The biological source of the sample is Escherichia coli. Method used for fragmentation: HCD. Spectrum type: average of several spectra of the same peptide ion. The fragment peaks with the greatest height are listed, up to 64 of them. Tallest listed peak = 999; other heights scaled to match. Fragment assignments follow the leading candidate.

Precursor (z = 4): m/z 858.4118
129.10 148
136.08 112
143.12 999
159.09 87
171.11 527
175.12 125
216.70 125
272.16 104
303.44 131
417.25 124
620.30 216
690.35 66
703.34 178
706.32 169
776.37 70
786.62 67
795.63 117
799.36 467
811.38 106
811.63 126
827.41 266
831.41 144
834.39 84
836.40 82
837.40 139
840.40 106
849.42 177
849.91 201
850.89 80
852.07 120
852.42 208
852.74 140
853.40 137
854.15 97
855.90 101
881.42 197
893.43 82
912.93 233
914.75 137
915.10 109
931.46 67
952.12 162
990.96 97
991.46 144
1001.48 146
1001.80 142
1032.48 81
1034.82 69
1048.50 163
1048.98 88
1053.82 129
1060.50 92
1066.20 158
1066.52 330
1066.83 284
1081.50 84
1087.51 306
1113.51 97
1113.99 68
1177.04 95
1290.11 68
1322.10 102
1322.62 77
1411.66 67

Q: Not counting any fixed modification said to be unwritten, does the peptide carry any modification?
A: Yes. Mods: oxidation on M6 and oxidation on M11.

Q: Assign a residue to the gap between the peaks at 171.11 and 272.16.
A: The residue matching the gap of 101.05 is threonine (T), residue mass 101.05.

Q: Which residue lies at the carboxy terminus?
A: R = arginine.

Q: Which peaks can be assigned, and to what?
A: y1+ +R = 175.12, y3+ +IE = 417.25, y6+ +GND = 703.34, y7+ +K = 831.41, y11++ = 620.30, y13+ +GD = 1411.66, y13++ = 706.32, y14++ +W = 799.36, y15++ +I = 855.90, y16++ +N = 912.93, y18++ +GV = 990.96, y19++ +D = 1048.50, y21++ +KE = 1177.04, y24+++ +AAM[Oxidation] = 881.42, y26+++ +LV = 952.12, y28+++ +TM[Oxidation] = 1034.82, y29+++ +G = 1053.82, y30+++ +T = 1087.51, b2+ +AV = 171.11, b3+ +T = 272.16, b7+ = 690.35, b11-H2O+ = 1060.50, b17-NH3++ = 852.42, b19-H2O++ = 1001.48, a2+ = 143.12, precursor-NH3++++ = 854.15, Imm-Y = 136.08, Imm-W = 159.09, y18++ M+1 = 991.46

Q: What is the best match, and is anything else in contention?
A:
- AVTGTM[Oxidation]LVAAM[Oxidation]KEDGVNIWGDGSTYKGNDIER - confident